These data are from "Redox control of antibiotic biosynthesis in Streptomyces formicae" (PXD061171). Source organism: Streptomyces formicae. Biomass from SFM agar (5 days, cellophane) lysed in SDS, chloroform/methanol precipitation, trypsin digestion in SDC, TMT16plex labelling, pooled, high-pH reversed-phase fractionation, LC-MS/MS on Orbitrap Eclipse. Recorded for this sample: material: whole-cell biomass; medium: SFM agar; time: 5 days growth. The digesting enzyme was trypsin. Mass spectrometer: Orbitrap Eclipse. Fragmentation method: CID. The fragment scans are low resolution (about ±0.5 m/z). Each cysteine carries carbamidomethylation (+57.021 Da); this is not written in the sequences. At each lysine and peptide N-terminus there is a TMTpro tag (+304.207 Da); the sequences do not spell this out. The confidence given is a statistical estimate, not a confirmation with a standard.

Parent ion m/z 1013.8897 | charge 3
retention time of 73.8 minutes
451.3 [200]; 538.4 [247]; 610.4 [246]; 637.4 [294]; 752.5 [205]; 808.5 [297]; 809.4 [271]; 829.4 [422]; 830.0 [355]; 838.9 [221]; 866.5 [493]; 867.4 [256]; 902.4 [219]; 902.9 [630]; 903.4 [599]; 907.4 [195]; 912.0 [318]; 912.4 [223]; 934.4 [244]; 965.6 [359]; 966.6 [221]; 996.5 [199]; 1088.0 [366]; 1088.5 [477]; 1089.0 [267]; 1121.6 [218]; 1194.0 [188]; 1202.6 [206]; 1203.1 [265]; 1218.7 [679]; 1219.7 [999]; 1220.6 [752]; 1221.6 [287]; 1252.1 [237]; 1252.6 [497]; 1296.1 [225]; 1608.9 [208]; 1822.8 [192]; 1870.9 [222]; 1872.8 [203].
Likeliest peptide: HGQVIGSNAGGGYATFPGVVGTAVSK
Confidence: 0.90
Modified residues: only the fixed ones | Error: +1.3 ppm | Bonds covered: 7 of 25 | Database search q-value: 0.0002 | Precursor neutral mass: 3038.647 Da
Peaks accounted for:
451.3 [200] y1; 538.4 [247] y2; 610.4 [246] unassigned; 637.4 [294] y3; 752.5 [205] unassigned; 808.5 [297] unassigned; 809.4 [271] unassigned; 829.4 [422] b15-H2O++ or b15-NH3++; 830.0 [355] unassigned; 838.9 [221] unassigned; 866.5 [493] y6; 867.4 [256] y6 13C; 902.4 [219] b16-H2O++; 902.9 [630] unassigned; 903.4 [599] unassigned; 907.4 [195] unassigned; 912.0 [318] b16++; 912.4 [223] unassigned; 934.4 [244] unassigned; 965.6 [359] y7; 966.6 [221] unassigned; 996.5 [199] unassigned; 1088.0 [366] b20++; 1088.5 [477] unassigned; 1089.0 [267] unassigned; 1121.6 [218] y9; 1194.0 [188] unassigned; 1202.6 [206] b23++; 1203.1 [265] unassigned; 1218.7 [679] y10; 1219.7 [999] unassigned; 1220.6 [752] unassigned; 1221.6 [287] unassigned; 1252.1 [237] b24++; 1252.6 [497] unassigned; 1296.1 [225] unassigned; 1608.9 [208] unassigned; 1822.8 [192] unassigned; 1870.9 [222] unassigned; 1872.8 [203] unassigned.